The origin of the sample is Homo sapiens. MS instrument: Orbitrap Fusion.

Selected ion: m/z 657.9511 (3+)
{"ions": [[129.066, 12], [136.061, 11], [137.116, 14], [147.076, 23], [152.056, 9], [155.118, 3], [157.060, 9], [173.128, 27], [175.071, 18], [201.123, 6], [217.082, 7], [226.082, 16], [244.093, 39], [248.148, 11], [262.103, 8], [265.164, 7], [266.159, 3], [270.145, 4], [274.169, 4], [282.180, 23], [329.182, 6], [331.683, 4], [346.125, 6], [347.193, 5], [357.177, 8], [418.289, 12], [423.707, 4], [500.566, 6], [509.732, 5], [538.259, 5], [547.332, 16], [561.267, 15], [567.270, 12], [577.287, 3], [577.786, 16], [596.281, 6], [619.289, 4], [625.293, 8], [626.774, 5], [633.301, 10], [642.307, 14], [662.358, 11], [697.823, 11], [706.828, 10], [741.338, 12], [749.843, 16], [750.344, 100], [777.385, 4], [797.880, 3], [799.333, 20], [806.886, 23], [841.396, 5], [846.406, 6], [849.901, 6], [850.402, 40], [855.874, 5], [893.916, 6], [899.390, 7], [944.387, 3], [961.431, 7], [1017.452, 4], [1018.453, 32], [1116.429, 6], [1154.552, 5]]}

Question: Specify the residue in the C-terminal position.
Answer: R, arginine.

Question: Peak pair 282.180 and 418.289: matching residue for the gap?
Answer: Gap of 136.109 observed, consistent with residue mass 136.109 for lysine (K) with a heavy SILAC label.

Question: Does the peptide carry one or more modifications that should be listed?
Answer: Yes, namely a heavy SILAC label on K8, phosphorylation on S11, a heavy SILAC label on K15 and a heavy SILAC label on R17.

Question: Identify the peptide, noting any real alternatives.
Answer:
1. SSSISEEK(+8)GDS(ph)DDEK(+8)PR(+10): 0.99

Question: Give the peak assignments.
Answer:
ion	m/z
y13-H3PO4 2+	750.344
y15-H3PO4 2+	850.402
b3-H2O	244.093
y9-H3PO4	1018.453
SI-CO internal	173.128
y2	282.180
y14-H3PO4 2+	806.886
a2	147.076
y13 2+	799.333
b2	175.071
y10-H3PO4 2+	577.786
y4	547.332
y11-H3PO4 2+	642.307
y3	418.289
EK(+8)-H2O internal	248.148
y5	662.358
y12-H3PO4 2+	706.828
b2-H2O	157.060
b4-H2O	357.177
prec-H3PO4 3+	625.293
b3	262.103
y15 2+	899.390
SE internal	217.082
y8-H3PO4	961.431
SEE internal	346.125
y16-H3PO4 2+	893.916
y9	1116.429
SI internal	201.123
y7-H3PO4	846.406
y10 2+	626.774
y14 2+	855.874
y9-H3PO4 2+	509.732
y7-H3PO4 2+	423.707
y4 2+	274.169
y5 2+	331.683
y6	777.385
y7	944.387
EK(+8) internal	266.159

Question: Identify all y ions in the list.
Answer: y2, y3, y4, y5, y6, y7, y9, y10, y13, y14 and y15.

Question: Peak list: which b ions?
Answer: b2 and b3.

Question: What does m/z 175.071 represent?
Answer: The ion at m/z 175.071 is b2, corresponding to the first 2 residues (SS), charge 1+.